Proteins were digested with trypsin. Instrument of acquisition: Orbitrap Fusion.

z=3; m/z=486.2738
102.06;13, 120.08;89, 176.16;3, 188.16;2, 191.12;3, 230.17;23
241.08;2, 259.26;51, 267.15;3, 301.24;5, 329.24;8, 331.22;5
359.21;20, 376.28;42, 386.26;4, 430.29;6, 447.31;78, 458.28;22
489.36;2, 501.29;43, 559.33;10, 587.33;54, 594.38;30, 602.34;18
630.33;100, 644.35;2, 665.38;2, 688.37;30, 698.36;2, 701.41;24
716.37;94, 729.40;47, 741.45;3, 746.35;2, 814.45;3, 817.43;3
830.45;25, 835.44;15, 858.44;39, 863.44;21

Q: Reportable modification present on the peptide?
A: Yes. Modification(s): a TMT 6/10/11-plex tag on the N-terminus and a TMT 6/10/11-plex tag on K8.

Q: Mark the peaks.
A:
ion	m/z
b4	716.37
Imm-F	120.08
y2	447.31
b3	587.33
y1	376.28
a4	688.37
y3	594.38
whole tag	230.17
b2	458.28
b5	863.44
b1	359.21
a5	835.44
Imm-E	102.06
a3	559.33
a2	430.29
a1	331.22
y4	741.45
b4-H2O	698.36

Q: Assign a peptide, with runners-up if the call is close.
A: (tmt)-EVEEFFAK(tmt)
ID confidence: 99%
Runners-up: nothing close

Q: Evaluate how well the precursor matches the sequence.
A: The computed m/z is 486.2745; the error is therefore -1.3 ppm.

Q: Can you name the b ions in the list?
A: b1, b2, b3, b4 and b5.

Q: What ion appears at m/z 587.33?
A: Ion: b3. m/z: 587.33. Corresponds to the first 3 residues (EVE), charge 1+.

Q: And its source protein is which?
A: Adenylosuccinate lyase (purB, P12047), residues 250 to 257.